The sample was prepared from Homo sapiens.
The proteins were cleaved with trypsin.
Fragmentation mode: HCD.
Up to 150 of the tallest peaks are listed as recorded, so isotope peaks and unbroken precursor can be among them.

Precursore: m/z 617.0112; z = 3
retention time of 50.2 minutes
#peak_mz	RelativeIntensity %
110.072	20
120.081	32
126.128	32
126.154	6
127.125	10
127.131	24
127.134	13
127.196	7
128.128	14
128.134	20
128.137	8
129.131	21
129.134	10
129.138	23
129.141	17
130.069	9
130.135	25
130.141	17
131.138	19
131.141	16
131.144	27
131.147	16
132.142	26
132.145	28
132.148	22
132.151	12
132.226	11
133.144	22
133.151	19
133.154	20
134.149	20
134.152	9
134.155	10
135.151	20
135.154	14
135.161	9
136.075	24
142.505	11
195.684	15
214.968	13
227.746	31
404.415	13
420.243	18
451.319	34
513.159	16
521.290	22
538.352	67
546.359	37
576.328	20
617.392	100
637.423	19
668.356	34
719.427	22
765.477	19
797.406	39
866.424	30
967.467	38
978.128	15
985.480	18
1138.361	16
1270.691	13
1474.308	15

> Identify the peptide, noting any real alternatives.
[TMTpro]-DTFESTVQVSK[TMTpro] (confidence 0.99)

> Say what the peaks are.
immonium F 120.08, tag reporter 126.13, tag reporter 127.13, tag reporter 127.13, tag reporter 127.13, tag reporter 128.13, tag reporter 128.13, tag reporter 128.14, tag reporter 129.13, tag reporter 129.13, tag reporter 129.14, tag reporter 129.14, tag reporter 130.14, tag reporter 130.14, tag reporter 131.14, tag reporter 131.14, tag reporter 131.14, tag reporter 131.15, tag reporter 132.14, tag reporter 132.15, tag reporter 132.15, tag reporter 132.15, tag reporter 133.14, tag reporter 133.15, tag reporter 133.15, tag reporter 134.15, tag reporter 134.15, tag reporter 134.16, tag reporter 135.15, tag reporter 135.15, tag reporter 135.16, b1 420.24, y1 451.32, b2 521.29, y2 538.35, y3 637.42, b3 668.36, y4 765.48, b4 797.41, b5-H2O 866.42, b6-H2O 967.47, b6 985.48